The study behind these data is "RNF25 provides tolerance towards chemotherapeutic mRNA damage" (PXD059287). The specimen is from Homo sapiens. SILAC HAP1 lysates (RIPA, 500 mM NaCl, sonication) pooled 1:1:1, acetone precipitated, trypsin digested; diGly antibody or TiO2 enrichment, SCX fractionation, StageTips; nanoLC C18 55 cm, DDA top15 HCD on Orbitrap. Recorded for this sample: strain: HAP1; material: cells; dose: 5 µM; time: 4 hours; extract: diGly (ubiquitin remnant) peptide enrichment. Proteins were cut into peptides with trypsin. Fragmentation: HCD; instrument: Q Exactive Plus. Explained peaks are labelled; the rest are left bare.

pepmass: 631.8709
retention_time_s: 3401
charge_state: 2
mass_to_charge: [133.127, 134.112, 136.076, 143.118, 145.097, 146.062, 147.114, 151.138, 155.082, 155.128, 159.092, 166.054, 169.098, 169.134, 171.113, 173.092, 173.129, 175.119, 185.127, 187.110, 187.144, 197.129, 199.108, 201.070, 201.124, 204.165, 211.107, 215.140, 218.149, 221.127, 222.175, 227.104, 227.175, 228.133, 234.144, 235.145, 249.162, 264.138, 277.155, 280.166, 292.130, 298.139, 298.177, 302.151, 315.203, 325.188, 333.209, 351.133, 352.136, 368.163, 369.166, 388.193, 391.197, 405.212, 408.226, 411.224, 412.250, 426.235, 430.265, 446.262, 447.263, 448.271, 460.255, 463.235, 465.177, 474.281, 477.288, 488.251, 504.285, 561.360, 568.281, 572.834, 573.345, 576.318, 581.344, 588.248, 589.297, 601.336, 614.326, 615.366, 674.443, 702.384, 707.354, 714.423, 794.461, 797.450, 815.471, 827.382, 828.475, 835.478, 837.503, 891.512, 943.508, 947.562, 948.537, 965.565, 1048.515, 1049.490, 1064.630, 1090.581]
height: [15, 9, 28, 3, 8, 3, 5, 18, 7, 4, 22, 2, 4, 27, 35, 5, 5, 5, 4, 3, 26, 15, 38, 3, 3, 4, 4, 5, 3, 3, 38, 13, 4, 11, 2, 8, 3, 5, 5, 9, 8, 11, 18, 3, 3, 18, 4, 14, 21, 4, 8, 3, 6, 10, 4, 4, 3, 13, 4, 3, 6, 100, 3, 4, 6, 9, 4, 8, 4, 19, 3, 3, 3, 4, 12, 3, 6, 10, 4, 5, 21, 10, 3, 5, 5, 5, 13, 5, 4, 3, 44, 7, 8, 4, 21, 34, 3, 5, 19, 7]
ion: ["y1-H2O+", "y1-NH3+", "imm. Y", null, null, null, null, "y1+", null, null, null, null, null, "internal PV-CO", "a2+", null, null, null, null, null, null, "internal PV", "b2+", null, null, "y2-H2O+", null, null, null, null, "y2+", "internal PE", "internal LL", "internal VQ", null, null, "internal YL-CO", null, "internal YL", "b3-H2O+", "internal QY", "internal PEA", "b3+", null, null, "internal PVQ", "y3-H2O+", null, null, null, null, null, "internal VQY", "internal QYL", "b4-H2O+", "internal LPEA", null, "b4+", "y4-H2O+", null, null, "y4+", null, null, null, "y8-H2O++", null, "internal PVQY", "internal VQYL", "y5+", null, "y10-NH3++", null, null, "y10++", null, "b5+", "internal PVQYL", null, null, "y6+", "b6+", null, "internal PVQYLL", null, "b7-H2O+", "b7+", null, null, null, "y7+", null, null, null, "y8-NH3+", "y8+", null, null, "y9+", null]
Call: TPVQYLLPEAK[Label:2H(4)]
Probability: 99%
Mods: a SILAC label on K11 | Chemical formula: C59H91[2H]4N13O17 | Calculated mass: 1261.7220 Da | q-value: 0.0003 | Protein match: Carboxy-terminal domain RNA polymerase II polypeptide A small phosphatase 1 (CTDSP1, Q9GZU7) | Stretches of unproven order: P8-E9